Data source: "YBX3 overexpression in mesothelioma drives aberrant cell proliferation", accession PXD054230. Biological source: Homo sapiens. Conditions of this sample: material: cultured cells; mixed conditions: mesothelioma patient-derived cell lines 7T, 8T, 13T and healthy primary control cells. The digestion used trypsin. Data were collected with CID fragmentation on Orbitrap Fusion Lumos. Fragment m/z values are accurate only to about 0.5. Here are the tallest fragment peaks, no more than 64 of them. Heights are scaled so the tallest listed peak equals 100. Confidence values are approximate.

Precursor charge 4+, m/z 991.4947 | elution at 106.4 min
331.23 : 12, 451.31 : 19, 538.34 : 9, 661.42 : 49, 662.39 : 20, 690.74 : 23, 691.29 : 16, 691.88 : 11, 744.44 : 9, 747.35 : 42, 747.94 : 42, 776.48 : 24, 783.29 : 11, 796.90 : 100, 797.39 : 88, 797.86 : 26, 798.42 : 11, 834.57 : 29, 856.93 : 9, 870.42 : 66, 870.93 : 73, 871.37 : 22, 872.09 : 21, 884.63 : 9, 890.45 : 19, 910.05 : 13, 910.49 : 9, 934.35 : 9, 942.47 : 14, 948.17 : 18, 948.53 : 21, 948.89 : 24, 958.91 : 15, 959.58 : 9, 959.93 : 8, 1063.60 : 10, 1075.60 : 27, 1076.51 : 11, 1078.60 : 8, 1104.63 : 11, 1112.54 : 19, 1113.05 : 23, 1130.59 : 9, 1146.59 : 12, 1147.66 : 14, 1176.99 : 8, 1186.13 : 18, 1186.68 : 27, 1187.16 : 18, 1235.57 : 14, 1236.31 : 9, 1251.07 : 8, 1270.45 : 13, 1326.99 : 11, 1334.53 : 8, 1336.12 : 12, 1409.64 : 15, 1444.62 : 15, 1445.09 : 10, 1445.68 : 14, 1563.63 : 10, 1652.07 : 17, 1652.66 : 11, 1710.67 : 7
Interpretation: (+304.21)-MYHDDDLADLVFPSSATADTSIFAGQNDPLK(+304.21), 99%
Modified residues: a TMTpro tag on the N-terminus and a TMTpro tag on K31 | Formula: C163[13C]14H270N38[15N]4O58S | Matched intensity: 42% | Bonds covered: 10 of 30 | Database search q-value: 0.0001 | Source protein: Microtubule-associated protein 4 (MAP4, P27816) | Position in protein: 143-173 | Measured neutral mass: 3961.950 Da | Stretches of unproven order: M1-D9, L10-V11, P13-I22, G25-Q26, P29-L30
Peak identities:
451.31  y1
661.42  y3
331.23  y3 2+
776.48  y4
890.45  y5
1075.60  y7
538.34  y7 2+
1146.59  y8
1113.05  y19 2+
1186.13  y20 2+
690.74  b9 2+
796.90  b11 2+
870.42  b12 2+
1336.12  b22 2+
1409.64  b23 2+
1444.62  b24 2+
1652.07  b28 2+
747.35  b10 2+ or y11 2+
1235.57  b20 2+ or y21 2+
662.39  y3 isotope
1076.51  y7 isotope